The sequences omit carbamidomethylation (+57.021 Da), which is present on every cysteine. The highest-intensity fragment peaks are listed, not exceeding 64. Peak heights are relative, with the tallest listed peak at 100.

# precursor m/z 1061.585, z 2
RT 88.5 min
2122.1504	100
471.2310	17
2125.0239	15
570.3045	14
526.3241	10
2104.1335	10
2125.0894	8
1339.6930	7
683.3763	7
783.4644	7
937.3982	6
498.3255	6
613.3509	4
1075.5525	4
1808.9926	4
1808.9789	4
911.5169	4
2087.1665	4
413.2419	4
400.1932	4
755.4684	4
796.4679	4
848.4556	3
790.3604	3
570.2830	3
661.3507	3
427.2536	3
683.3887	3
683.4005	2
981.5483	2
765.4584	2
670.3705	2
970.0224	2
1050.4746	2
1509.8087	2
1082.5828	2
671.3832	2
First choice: LAEIVSGLQETNALLVAAN[Ammonia-loss]GR - 70%; else another sequence or form - 30%
Fragment annotation:
p 2122.1504
y5 471.2310
y6 570.3045
b5 526.3241
y13 1339.6930
b8 783.4644
a5 498.3255
b6 613.3509
y18 1808.9926
b9 911.5169
int. AEIV 413.2419
y4 400.1932
a8 755.4684
y8 796.4679
y17^2 848.4556
y13-H2O^2 661.3507
b4 427.2536
y7 683.3887
y10 981.5483
b8-H2O 765.4584
b7 670.3705
y15 1509.8087
y11 1082.5828

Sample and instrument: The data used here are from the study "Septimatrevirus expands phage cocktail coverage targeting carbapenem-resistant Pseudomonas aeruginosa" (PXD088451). For digestion, trypsin was used. The mass spectrometer used for acquisition was timsTOF HT.